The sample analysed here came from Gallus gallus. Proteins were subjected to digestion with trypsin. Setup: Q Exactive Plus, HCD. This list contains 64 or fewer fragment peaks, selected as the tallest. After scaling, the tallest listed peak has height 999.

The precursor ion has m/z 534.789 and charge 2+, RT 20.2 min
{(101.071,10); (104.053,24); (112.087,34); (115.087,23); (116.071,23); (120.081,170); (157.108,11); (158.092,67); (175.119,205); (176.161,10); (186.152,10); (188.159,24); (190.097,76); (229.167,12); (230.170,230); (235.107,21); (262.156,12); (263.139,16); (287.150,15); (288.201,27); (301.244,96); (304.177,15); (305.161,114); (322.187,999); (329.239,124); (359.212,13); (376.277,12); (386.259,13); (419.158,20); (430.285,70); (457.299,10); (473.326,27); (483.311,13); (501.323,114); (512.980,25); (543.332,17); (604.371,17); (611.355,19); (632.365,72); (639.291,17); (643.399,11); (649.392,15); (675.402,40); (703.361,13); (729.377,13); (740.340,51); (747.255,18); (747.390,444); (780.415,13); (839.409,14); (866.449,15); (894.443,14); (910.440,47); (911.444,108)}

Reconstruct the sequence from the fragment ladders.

Precursor at m/z 534.789 and 2+, hence neutral mass 1067.563 Da.

y series, C-terminal residue first, counted from water plus a proton (19.018):
y1 175.119: +156.101 = R
y2 322.187: +147.068 = F
y? 639.291: +317.104 = a gap consistent with M + W
y? 740.340: +101.049 = T
MH+ minus the last y ion: 328.23 = V with the terminal +229.16

The b ladder begins at 1.007 (a proton) and is read from the N-terminus:
b1 329.239: +328.232 = V with the terminal +229.16
b2 430.285: +101.046 = T
b3 501.323: +71.038 = A
b4 632.365: +131.042 = M
b5 747.390: +115.025 = D
Remainder from the last b ion to MH+ minus water: 303.17 = a gap consistent with F + R

Match: (tmt)-VTAMDFR, calculated mass 1067.564 Da.

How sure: very high
Ion assignments: 322.187 [y2+], 747.390 [b5+], 230.170 [whole tag], 175.119 [y1+], 120.081 [imm(F)], 329.239 [b1+], 501.323 [b3+], 305.161 [y2-NH3+], 301.244 [a1+], 632.365 [b4+], 430.285 [b2+], 158.092 [y1-NH3+], 740.340 [y6+], 112.087 [imm(R-NH3)], 473.326 [a3+], 104.053 [imm(M)], 419.158 [internal TAMD], 639.291 [y5+], 604.371 [a4+], 304.177 [y2-H2O+], 483.311 [b3-H2O+], 729.377 [b5-H2O+], 157.108 [y1-H2O+]